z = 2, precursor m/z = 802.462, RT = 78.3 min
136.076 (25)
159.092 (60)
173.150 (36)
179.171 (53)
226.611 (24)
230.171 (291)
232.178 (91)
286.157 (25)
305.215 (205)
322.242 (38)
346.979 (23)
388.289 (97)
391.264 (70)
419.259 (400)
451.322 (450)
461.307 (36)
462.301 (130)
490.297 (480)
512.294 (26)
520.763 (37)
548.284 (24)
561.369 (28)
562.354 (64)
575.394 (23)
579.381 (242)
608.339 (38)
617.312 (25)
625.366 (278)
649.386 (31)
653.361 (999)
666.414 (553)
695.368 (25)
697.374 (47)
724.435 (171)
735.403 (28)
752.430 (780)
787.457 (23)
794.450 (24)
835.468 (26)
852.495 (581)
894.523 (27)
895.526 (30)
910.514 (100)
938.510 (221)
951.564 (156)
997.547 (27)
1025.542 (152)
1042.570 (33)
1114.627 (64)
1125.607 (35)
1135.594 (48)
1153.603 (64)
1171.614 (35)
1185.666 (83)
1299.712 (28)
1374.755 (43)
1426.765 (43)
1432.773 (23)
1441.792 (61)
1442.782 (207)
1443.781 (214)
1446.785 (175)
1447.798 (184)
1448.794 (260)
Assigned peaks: imm. Y at 136.076 | imm. W at 159.092 | internal VW at 286.157 | intact tag at 305.215 | a1 at 391.264 | b1 at 419.259 | y1 at 451.322 | a2 at 462.301 | b2 at 490.297 | y2-H2O at 561.369 | y2-NH3 at 562.354 | y2 at 579.381 | a3 at 625.366 | y3-NH3 at 649.386 | b3 at 653.361 | y3 at 666.414 | a4 at 724.435 | b4-NH3 at 735.403 | b4 at 752.430 | y4-NH3 at 835.468 | y4 at 852.495 | a5 at 910.514 | b5 at 938.510 | y5 at 951.564 | a6 at 997.547 | b6 at 1025.542 | y6 at 1114.627 | a7 at 1125.607 | b7-H2O at 1135.594 | b7 at 1153.603 | y7 at 1185.666
Best match: [TMTpro]-NAYVWSQK[TMTpro]
Conf.: very strong
Modifications: a TMTpro tag on the N-terminus and a TMTpro tag on K8 | Molecular formula: C62[13C]14H116N14[15N]4O19 | Monoisotopic mass: 1602.9015 Da | Cleavages seen: 7 of 7 | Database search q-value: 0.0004 | Order not shown by the fragments: none

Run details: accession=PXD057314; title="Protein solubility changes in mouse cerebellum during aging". The sample originates from Mus musculus. The study examines how protein solubility in mouse cerebellum changes with age, profiling soluble and insoluble (insolubilome) tissue fractions. Samples were pooled in one 18-plex TMT set, and each run is one basic pH reverse phase fraction of that pooled mix. Sample conditions: run type: fraction series; material: cerebellum; fraction: 20. Proteins were cut into peptides with trypsin. Instrument used: Orbitrap Exploris 480. Fragmentation used: HCD.